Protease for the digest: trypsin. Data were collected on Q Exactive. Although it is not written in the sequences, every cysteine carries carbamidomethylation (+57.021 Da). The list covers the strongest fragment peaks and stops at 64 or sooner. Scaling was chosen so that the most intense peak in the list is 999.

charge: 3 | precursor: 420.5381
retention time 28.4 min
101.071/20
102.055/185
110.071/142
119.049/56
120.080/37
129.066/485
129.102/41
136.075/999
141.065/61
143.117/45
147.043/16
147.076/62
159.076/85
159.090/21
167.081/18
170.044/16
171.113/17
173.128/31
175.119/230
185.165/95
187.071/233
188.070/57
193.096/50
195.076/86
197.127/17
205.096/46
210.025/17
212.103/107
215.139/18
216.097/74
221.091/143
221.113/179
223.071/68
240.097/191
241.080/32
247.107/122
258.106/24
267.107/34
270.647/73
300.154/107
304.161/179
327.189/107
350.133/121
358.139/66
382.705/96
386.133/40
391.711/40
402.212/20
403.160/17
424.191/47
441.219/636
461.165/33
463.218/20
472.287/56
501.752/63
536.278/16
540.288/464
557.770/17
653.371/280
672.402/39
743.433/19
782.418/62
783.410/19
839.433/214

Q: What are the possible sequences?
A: EQYGELVHER, 0.99

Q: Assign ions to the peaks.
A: 136.075 (Y immonium) | 441.219 (y3) | 540.288 (y4) | 653.371 (y5) | 187.071 (int GE) | 175.119 (y1) | 839.433 (y7) | 240.097 (b2-18) | 102.055 (a1) | 304.161 (y2) | 221.113 (y3^2+) | 221.091 (int YG) | 110.071 (H immonium) | 350.133 (int YGE) | 327.189 (y5^2+) | 300.154 (int GEL) | 382.705 (y6-18^2+) | 159.076 (int GE-28) | 270.647 (y4^2+) | 501.752 (y8^2+) | 782.418 (y6) | 193.096 (int YG-28) | 424.191 (y3-17) | 391.711 (y6^2+) | 267.107 (int HE) | 461.165 (b4-17) | 241.080 (b2-17) | 258.106 (b2) | 101.071 (Q immonium) | 463.218 (int YGEL) | 403.160 (b3-18)

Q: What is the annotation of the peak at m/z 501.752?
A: m/z 501.752: y8^2+, the last 8 residues (YGELVHER), charge 2+.

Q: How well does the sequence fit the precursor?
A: Referenced to the computed m/z of 420.5387, the error is -1.4 ppm.

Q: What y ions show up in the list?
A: y1, y2, y3, y4, y5, y6, y7 and y8.

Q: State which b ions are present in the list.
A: b2.